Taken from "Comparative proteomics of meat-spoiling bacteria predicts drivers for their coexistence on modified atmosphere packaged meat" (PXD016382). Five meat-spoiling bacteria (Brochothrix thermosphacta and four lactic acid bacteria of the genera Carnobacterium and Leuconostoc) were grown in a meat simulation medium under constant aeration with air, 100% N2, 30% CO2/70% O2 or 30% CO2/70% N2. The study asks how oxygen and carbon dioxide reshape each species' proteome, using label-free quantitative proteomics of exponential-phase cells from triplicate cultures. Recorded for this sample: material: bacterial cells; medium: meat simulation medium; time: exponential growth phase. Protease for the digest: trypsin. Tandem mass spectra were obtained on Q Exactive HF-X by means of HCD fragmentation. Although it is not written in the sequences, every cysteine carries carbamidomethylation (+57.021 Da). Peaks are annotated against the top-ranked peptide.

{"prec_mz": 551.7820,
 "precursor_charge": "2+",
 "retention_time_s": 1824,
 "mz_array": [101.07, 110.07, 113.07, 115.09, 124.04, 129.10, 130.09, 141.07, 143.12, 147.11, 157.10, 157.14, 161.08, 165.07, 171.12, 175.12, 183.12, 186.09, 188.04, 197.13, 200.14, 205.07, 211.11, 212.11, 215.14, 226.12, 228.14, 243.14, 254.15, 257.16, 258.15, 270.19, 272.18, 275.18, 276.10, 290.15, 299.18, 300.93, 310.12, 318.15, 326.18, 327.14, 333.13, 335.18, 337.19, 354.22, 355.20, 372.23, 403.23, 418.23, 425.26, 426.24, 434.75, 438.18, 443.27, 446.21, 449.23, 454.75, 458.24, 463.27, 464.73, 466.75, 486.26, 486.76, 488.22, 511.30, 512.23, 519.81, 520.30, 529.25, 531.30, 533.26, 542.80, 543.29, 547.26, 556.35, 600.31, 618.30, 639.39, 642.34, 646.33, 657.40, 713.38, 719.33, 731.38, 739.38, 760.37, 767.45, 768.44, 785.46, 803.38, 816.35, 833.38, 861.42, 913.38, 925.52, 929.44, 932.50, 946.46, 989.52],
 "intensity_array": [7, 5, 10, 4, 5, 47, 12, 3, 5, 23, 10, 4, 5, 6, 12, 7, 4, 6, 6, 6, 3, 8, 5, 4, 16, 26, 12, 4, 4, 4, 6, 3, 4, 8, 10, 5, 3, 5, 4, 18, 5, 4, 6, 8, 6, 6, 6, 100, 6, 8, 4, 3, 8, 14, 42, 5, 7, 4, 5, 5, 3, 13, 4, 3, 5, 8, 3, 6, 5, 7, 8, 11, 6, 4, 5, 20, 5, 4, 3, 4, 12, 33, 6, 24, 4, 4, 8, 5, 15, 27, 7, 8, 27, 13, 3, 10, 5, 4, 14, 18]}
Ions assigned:
| m/z | ion |
|---|---|
| 147.11 | y1 |
| 418.23 | y4 |
| 533.26 | y5 |
| 719.33 | y7 |
| 833.38 | y8 |
| 946.46 | y9 |
| 157.10 | b2 |
| 270.19 | b3 |
| 130.09 | y1-NH3 |
| 200.14 | y2-H2O |
| 816.35 | y8-NH3 |
| 929.44 | y9-NH3 |
| 464.73 | y9-H2O^2 |
| 129.10 | a2 |
Putative peptide: GVLNGEDEAAK
Reliability: confident, 99%
Calculated monoisotopic mass: 1101.5302 Da
Share of listed intensity explained: 21%
Cleavages seen: 6 of 10
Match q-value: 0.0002
Observed mass: 1101.549 Da
Residues whose order the peaks leave open: G1-V2, G5-E6, E8-A10
Looks chimeric with: LGM[Oxidation]QTLAPQK (2+, m/z 551.81): b2 171.12, y2 275.18, b3 318.15, y3 372.23, y4 443.27, b4 446.21, b5 547.26, y5 556.35, y6 657.40, b7 731.38, y7 785.46, y8 932.50, y9 989.52